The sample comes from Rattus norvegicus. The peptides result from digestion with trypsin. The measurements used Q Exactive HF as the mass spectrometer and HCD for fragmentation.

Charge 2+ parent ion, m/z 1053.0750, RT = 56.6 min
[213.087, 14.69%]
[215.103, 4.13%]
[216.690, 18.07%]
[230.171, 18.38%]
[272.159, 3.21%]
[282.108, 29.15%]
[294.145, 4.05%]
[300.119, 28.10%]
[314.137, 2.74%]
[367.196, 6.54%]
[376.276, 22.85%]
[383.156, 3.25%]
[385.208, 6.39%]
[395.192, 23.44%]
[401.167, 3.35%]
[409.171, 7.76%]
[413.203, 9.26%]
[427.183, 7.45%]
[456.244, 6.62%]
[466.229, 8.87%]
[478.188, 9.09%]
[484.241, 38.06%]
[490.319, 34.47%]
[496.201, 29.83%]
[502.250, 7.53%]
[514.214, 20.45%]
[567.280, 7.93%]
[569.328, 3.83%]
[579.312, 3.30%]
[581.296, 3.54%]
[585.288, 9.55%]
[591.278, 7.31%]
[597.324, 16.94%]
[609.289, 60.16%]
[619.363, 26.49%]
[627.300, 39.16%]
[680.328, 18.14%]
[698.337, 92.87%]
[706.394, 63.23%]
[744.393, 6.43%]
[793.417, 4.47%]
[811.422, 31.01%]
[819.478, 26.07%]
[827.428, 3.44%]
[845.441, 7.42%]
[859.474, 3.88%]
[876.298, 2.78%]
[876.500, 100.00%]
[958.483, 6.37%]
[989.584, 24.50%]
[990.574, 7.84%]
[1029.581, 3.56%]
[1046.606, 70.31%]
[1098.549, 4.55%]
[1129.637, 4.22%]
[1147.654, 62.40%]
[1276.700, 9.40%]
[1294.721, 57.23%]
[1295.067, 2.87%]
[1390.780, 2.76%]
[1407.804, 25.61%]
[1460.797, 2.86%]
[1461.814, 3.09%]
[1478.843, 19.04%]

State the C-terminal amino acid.
Lysine (K)

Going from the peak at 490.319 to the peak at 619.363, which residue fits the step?
For a gap of 129.044, the match is glutamate (E), with residue mass 129.043.

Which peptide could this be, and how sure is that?
#1 (+42.01)-ATPDSLALFTGLGLSENK(+229.16), probability 99%

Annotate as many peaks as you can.
213.087: PD internal; 215.103: b2; 230.171: intact tag; 272.159: SLA internal; 282.108: PDS-H2O internal; 294.145: b3-H2O; 300.119: PDS internal; 314.137: TPD internal; 376.276: y1; 401.167: TPDS internal; 409.171: b4-H2O; 413.203: PDSL internal; 427.183: b4; 484.241: PDSLA internal; 490.319: y2; 496.201: b5-H2O; 514.214: b5; 597.324: PDSLAL internal; 609.289: b6-H2O; 619.363: y3; 627.300: b6; 680.328: b7-H2O; 698.337: b7; 706.394: y4; 793.417: b8-H2O; 811.422: b8; 819.478: y5; 859.474: y6-NH3; 876.500: y6; 958.483: b9; 989.584: y7; 1029.581: y8-NH3; 1046.606: y8; 1098.549: b11-H2O; 1129.637: y9-H2O; 1147.654: y9; 1276.700: y10-H2O; 1294.721: y10; 1390.780: y11-NH3; 1407.804: y11; 1461.814: y12-NH3; 1478.843: y12

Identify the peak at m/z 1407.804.
The ion observed at m/z 1407.804 is y11. It represents the last 11 residues (LFTGLGLSENK), charge 1+.